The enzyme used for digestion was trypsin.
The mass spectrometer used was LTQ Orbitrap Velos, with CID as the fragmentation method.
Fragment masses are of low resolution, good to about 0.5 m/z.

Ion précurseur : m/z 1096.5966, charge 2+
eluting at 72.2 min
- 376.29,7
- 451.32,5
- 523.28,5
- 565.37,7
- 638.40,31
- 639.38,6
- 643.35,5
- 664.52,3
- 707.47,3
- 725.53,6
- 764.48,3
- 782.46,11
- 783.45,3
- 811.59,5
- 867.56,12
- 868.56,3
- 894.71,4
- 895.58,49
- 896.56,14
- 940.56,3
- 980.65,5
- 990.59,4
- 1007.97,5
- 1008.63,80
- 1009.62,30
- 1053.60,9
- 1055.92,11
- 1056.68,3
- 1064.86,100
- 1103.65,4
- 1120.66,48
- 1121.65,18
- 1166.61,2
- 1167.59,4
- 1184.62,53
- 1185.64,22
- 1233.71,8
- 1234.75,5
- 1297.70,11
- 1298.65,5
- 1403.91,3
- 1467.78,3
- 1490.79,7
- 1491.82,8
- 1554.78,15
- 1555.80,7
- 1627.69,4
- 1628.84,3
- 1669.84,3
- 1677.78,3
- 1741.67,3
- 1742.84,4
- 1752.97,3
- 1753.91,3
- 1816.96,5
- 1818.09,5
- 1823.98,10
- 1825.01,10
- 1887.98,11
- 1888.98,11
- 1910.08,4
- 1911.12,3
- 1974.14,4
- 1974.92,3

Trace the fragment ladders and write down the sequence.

At charge 2+, a precursor m/z of 1096.5966 gives a neutral mass of 2191.179 Da.

Beginning at water plus a proton (19.018), read the y ions from the C-terminus:
y1 451.32: +432.30 = K(+304.21)
y2 565.37: +114.05 = N
y3 664.52: +99.15 = V
y4 811.59: +147.07 = F
y5 940.56: +128.97 = E
y7 1184.62: +244.06 = tentatively D + E, or F + P, or L/I + M, or M(+15.99) + P, order unknown
y8 1297.70: +113.08 = L/I
y10 1467.78: +170.08 = tentatively A + V, or G + L/I, order unknown
y11 1554.78: +87.00 = S
y12 1669.84: +115.06 = D
y13 1816.96: +147.12 = F
Intact peptide (MH+) less the final y ion: 375.23 = A with the terminal +304.21

b ions, from the N-terminus, starting at a proton (1.007):
b1 376.29: +375.28 = A with the terminal +304.21
b2 523.28: +146.99 = F
b3 638.40: +115.12 = D
b5 782.46: +144.06 = tentatively G + S, order unknown
b6 895.58: +113.12 = L/I
b7 1008.63: +113.05 = L/I

b 782.46 plus y 1467.78 differs from the neutral mass plus two protons by 57.05 = G

These singly charged ions give only part of the sequence: [iTRAQ8plex]-AFDSGLL(244.06 Da)EFVNK[iTRAQ8plex]. Leu and Ile weigh the same, so both are written L.

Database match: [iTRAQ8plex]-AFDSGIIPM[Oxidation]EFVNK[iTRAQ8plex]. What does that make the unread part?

PM[Oxidation] accounts for the 244.06 gap (calc. 244.088).
Its calculated mass is 2191.181 Da, and the precursor gives 2191.179.

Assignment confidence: 99%
Labelled peaks: [(376.29, "b1"), (451.32, "y1"), (523.28, "b2"), (565.37, "y2"), (638.40, "b3"), (639.38, "b3 M+1"), (664.52, "y3"), (707.47, "b4-H2O"), (764.48, "b5-H2O"), (782.46, "b5"), (783.45, "b5 M+1"), (811.59, "y4"), (867.56, "a6"), (895.58, "b6"), (896.56, "b6 M+1"), (940.56, "y5"), (980.65, "a7"), (990.59, "b7-H2O"), (1008.63, "b7"), (1009.62, "b7 M+1"), (1166.61, "y7-H2O"), (1167.59, "y7-NH3"), (1184.62, "y7"), (1185.64, "y7 M+1"), (1297.70, "y8"), (1298.65, "y8 M+1"), (1467.78, "y10"), (1554.78, "y11"), (1555.80, "y11 M+1"), (1669.84, "y12"), (1816.96, "y13"), (1818.09, "y13 M+1")]